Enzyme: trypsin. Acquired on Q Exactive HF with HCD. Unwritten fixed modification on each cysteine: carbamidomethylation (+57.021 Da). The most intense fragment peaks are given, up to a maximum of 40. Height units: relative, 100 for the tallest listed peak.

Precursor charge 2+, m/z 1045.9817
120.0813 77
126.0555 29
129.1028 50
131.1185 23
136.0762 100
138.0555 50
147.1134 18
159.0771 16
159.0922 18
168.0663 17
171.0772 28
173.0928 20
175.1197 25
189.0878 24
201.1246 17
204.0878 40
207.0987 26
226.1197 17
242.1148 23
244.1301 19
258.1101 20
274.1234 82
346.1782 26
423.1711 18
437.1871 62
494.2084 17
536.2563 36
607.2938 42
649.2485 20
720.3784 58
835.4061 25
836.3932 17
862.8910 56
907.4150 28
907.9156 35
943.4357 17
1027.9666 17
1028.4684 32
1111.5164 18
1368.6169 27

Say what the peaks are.
y2 +ST (207.0987); b2 +LC (274.1234); b3 +Y (437.1871); b4 +V (536.2563); b5 +A (607.2938); b6 +L (720.3784); b7 +D (835.4061); b9 +FE (1111.5164); b11 +QE (1368.6169); y2-18 (189.0878); int AS (159.0771); int AT (173.0928); int ATA-18 (226.1197); int ATA (244.1301); int EQ (258.1101); int CYV (423.1711); int CYVA (494.2084); imm. F (120.0813); imm. Y (136.0762)

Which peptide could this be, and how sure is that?
1. LCYVALDFEQEMATAAAST: almost certain

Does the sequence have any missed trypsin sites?
Zero missed sites.

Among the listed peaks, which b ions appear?
b2, b3, b4, b5, b6, b7, b9 and b11.

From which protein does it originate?
Actin, muscle-type A1 (P07836), residues 217 to 235.